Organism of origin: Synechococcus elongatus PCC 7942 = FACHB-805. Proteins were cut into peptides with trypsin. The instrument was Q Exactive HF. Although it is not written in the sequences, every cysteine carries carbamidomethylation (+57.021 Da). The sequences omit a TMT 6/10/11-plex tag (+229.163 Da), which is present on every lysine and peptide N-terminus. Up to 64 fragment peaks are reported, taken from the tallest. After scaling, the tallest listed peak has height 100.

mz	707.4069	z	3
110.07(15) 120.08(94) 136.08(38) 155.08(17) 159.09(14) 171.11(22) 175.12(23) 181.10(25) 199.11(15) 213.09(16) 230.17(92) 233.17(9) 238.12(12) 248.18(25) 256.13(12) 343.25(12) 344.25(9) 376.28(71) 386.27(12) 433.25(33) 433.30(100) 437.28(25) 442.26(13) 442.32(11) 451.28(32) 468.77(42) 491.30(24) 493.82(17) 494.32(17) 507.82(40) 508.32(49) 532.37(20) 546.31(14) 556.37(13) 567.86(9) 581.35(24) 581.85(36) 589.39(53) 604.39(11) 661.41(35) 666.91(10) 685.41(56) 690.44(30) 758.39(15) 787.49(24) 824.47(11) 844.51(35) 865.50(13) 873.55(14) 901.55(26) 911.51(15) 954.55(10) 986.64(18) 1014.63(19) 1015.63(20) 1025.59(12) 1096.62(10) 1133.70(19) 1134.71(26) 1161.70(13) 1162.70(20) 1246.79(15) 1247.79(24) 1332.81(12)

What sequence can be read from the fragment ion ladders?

Converting the precursor at m/z 707.4069 (3+) to neutral mass gives 2119.199 Da.

Take water plus a proton (19.018) as the start and read the y series from the C-terminus:
y1 376.28: +357.26 = K(+229.16)
y2 491.30: +115.02 = D
y3 604.39: +113.09 = L/I
y4 661.41: +57.02 = G
y5 824.47: +163.06 = Y
y6 911.51: +87.04 = S
What is left from the last y ion to MH+: 1208.70 = a gap, left open

With a proton (1.007) as the starting point, the b ladder from the N-terminus reads:
b1 343.25: +342.24 = L/I with the terminal +229.16
b2 442.32: +99.07 = V
b3 556.37: +114.05 = N
b4 685.41: +129.04 = E
b? 954.55: +269.14 = a gap, left open
b? 1025.59: +71.04 = A
b? 1096.62: +71.03 = A

Joining the ladders at b 1096.62 and y 911.51: 113.08 = L/I

What the steps support is LVNE[269.14 Da]AALSYGLDK; they leave the rest open. L is written for L/I.

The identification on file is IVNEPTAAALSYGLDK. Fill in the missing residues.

269.14 = PTA (calculated 269.138)
Its calculated mass is 2119.193 Da, and the precursor gives 2119.199.

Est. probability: 99%
Assigned peaks: [(376.28, "y1"), (491.30, "y2"), (604.39, "y3"), (661.41, "y4"), (824.47, "y5"), (911.51, "y6"), (343.25, "b1"), (442.32, "b2"), (556.37, "b3"), (685.41, "b4"), (954.55, "b7"), (1025.59, "b8"), (1096.62, "b9"), (865.50, "b6-H2O"), (136.08, "immonium Y"), (230.17, "tag ion")]
Probably co-isolated: RPIASFIFLGPTGVGK (3+, m/z 706.77): y2 433.30, y3 532.37, y4 589.39, y5 690.44, y6 787.49, y7 844.51, b6 901.55, b7 1014.63, b8 1161.70